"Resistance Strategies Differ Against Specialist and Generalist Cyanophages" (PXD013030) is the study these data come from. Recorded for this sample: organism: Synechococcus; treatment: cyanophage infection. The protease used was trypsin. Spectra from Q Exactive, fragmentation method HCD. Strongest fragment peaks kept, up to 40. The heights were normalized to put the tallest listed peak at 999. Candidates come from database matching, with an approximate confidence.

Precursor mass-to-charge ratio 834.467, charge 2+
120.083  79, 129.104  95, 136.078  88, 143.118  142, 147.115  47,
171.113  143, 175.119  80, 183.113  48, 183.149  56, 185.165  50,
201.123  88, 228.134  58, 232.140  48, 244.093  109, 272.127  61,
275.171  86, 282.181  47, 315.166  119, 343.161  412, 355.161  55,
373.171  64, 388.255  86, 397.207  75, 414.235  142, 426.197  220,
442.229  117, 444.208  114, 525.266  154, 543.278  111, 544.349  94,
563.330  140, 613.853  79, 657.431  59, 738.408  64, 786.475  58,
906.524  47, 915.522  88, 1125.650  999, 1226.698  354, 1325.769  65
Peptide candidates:
* VAGDVTPIEEIGVIGAK, confident
Mods: none
Calculated monoisotopic mass: 1666.9142 Da
Matched intensity: 76%
Bonds covered: 12 of 16
Neutral mass: 1666.919 Da
Termini: one end was not made by the enzyme
Order not shown by the fragments: V1-A2, P7-I8, G12-V13, G15-A16
Fragment annotation:
143.118: a_2
147.115: y_1
171.113: b_2
201.123: y_2-NH3
228.134: b_3
244.093: internal AGD
275.171: y_3
315.166: a_4
343.161: b_4
373.171: internal GDVT
388.255: y_4
414.235: a_5
442.229: b_5
525.266: b_6-H2O
543.278: b_6
544.349: y_6
563.330: y_11^2
613.853: y_12^2
657.431: y_7
786.475: y_8
915.522: y_9
1125.650: y_11
1226.698: y_12
1325.769: y_13